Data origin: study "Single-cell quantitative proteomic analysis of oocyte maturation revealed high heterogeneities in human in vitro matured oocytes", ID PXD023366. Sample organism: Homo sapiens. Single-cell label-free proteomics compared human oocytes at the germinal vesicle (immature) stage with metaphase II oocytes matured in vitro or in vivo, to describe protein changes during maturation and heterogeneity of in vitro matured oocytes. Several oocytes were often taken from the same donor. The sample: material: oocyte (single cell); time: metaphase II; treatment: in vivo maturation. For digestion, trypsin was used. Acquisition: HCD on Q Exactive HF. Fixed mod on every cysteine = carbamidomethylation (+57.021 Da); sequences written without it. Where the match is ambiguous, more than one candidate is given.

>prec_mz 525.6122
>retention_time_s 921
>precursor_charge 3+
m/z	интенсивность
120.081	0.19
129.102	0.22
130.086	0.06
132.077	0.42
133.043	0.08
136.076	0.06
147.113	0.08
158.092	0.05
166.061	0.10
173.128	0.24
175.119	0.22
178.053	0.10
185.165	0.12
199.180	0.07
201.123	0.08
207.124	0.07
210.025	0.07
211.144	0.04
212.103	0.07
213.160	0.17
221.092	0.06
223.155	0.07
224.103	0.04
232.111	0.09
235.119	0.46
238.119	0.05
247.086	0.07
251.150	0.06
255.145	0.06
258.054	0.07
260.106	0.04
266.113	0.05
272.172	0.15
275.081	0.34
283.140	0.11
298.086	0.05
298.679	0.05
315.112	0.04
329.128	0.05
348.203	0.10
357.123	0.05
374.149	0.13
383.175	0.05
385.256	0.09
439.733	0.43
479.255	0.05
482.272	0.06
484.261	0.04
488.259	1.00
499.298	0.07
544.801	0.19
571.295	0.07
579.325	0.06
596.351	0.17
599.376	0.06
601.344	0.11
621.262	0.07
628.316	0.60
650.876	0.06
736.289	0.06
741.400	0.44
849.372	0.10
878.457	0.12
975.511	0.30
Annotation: 175.119 y1+ +R, 484.261 y4+ +ATH, 571.295 y5+ +S, 628.316 y6+ +G, 741.400 y7+ +I, 878.457 y8+ +H, 439.733 y8++, 975.511 y9+ +P, 488.259 y9++, 544.801 y10++ +L, 601.344 y11++ +I, 650.876 y12++ +V, 275.081 b2+ +NC, 374.149 b3+ +V, 158.092 y1-NH3+, 479.255 y9-H2O++, 258.054 b2-NH3+, 357.123 b3-NH3+, 247.086 a2+, 185.165 int. VI-CO, 207.124 int. PH-CO, 211.144 int. LP, 213.160 int. VI, 223.155 int. HI-CO, 232.111 int. CV-CO, 235.119 int. PH, 251.150 int. HI, 260.106 int. CV, 348.203 int. LPH, 133.043 immonium C(cam)
ID: NCVILPHIGSATHR
Conf.: 0.99
Other contenders: none close
Chemical formula: C67H111N23O19S
Calculated mass: 1573.8147 Da
Error: +0.0 ppm
Species: Homo sapiens
Precursor neutral mass: 1573.815 Da
Residues whose order the peaks leave open: N1-C2, A11-H13